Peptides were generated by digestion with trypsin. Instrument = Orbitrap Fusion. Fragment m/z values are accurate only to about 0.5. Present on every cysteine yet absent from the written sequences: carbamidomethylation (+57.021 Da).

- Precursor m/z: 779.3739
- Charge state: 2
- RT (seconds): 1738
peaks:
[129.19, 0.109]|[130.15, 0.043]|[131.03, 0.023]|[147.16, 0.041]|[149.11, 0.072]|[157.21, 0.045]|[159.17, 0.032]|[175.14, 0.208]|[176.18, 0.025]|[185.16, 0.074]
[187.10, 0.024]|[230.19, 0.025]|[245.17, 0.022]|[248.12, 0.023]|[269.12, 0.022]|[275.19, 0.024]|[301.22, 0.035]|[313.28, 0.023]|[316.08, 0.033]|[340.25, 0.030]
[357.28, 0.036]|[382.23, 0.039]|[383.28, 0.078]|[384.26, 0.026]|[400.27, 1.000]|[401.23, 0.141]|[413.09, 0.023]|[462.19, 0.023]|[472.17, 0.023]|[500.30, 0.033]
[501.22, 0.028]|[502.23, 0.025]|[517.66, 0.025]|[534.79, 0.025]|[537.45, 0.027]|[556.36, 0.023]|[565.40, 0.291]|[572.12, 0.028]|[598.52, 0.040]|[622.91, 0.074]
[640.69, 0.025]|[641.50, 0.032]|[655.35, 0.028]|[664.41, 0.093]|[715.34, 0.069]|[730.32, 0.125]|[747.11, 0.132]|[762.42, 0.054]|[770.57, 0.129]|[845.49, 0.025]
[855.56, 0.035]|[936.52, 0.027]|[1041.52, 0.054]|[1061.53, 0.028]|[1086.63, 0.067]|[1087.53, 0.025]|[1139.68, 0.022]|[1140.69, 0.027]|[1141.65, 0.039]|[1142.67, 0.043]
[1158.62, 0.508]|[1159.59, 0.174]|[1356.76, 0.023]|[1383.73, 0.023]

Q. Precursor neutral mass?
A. The value is 1556.733 Da, the product of (m/z − 1.00728) and 2.

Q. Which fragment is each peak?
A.
175.14	y1 +R
400.27	y3 +PQ
565.40	y9++
622.91	y10++ +D
185.16	b2 +LA
500.30	b5 +EDA
1158.62	b10
1383.73	b12 +PQ
382.23	y3-H2O
383.28	y3-NH3
855.56	y7-NH3
1041.52	y8-NH3
1356.76	y11-NH3
1141.65	b10-NH3
472.17	a5
770.57	precursor-H2O++
159.17	W immonium
384.26	y3-NH3 isotope
1159.59	b10 isotope

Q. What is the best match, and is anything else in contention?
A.
1. LAEDAWNSRDPQR	99%

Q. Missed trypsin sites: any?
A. 1, after R9.